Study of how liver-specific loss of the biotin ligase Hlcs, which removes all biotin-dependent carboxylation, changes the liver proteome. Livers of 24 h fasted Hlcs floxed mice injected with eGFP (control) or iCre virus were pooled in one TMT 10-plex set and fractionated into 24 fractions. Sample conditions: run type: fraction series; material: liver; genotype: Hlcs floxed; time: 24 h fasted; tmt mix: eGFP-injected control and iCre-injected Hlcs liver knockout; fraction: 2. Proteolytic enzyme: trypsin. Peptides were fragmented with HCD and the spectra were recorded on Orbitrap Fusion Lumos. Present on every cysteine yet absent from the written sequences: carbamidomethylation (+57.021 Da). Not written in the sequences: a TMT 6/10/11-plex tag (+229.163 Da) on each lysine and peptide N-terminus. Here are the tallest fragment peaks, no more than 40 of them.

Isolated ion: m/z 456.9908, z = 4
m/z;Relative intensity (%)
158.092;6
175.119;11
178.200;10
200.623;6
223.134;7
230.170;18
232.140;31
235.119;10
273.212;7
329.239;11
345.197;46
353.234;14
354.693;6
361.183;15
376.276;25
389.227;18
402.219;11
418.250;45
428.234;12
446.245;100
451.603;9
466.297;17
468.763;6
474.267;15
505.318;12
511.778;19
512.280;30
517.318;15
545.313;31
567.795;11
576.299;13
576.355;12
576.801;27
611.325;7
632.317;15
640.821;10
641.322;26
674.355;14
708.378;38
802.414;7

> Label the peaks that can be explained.
175.119 -> y1 +R | 232.140 -> y2 +G | 361.183 -> y3 +E | 474.267 -> y4 +L | 611.325 -> y5 +H | 708.378 -> y6 +P | 354.693 -> y6²⁺ | 511.778 -> y9²⁺ +SAR | 576.299 -> y10²⁺ +E | 640.821 -> y11²⁺ +E | 345.197 -> b1 +D | 446.245 -> b2 +T | 545.313 -> b3 +V | 674.355 -> b4 +E | 158.092 -> y1-NH3 | 428.234 -> b2-H2O | 418.250 -> a2 | 517.318 -> a3 | 235.119 -> PH internal | 230.170 -> tag ion

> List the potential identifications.
1. DTVEESARPHLEGR [very strong]

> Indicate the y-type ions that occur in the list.
y1, y2, y3, y4, y5, y6, y9, y10 and y11.

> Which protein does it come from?
NADH:ubiquinone oxidoreductase core subunit V3 (Ndufv3, Q3U422), residues 385 to 398.

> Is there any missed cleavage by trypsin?
None present.

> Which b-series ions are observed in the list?
b1, b2, b3 and b4.